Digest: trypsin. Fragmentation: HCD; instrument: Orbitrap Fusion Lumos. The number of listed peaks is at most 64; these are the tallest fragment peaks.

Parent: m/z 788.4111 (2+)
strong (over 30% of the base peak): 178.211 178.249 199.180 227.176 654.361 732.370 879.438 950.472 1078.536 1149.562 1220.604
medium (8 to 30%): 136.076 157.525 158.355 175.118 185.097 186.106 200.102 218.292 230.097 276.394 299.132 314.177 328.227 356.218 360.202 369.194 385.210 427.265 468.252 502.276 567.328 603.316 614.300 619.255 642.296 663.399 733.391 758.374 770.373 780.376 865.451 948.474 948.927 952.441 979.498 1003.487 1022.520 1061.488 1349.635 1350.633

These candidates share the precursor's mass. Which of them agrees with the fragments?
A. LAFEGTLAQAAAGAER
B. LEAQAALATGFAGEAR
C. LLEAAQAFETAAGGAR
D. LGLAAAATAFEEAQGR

C, sequence LLEAAQAFETAAGGAR. Matched b and y ion counts: 1 for A, 3 for B, 13 for C and 2 for D.

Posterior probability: 99%
Matched peaks: y1 at 175.118, a2 at 199.180, int AQ at 200.102, b2 at 227.176, a3 at 328.227, b3 at 356.218, y4 at 360.202, int LEAA at 385.210, y6 at 502.276, y7 at 603.316, y8 at 732.370, y9 at 879.438, y10 at 950.472, y11-NH3 at 1061.488, y11 at 1078.536, y12 at 1149.562, y13 at 1220.604, y14 at 1349.635, y14 iso1 at 1350.633